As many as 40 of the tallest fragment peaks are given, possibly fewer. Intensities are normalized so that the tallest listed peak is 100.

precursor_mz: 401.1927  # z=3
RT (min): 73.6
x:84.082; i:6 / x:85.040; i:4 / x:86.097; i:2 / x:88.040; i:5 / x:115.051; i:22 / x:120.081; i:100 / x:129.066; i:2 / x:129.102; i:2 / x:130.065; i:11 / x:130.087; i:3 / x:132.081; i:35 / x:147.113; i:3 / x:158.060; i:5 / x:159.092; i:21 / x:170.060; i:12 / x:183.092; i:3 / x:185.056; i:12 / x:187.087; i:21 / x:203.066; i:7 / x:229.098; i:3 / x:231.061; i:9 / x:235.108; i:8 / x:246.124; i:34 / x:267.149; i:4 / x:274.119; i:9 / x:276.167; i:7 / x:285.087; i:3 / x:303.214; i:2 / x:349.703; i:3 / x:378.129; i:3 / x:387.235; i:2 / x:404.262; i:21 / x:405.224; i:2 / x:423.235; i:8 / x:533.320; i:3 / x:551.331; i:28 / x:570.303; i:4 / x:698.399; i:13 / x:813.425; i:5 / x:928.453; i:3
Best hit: SWDDFFTRK - very high
Formula: C56H76N14O16
Precursor error: -0.1 ppm
Bonds covered: 7 of 8
Ion assignments: 147.113 is y1, 303.214 is y2, 404.262 is y3, 551.331 is y4, 276.167 is y4^2, 698.399 is y5, 349.703 is y5^2, 813.425 is y6, 928.453 is y7, 274.119 is b2, 129.102 is y1-H2O, 130.087 is y1-NH3, 387.235 is y3-NH3, 533.320 is y4-H2O, 246.124 is a2, 203.066 is internal DD-CO, 231.061 is internal DD, 378.129 is internal DDF, 405.224 is internal FTR, 84.082 is immonium K-NH3, 88.040 is immonium D, 120.081 is immonium F, 159.092 is immonium W

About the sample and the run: Proteins were digested with trypsin. The mass spectrometer used for acquisition was Q Exactive.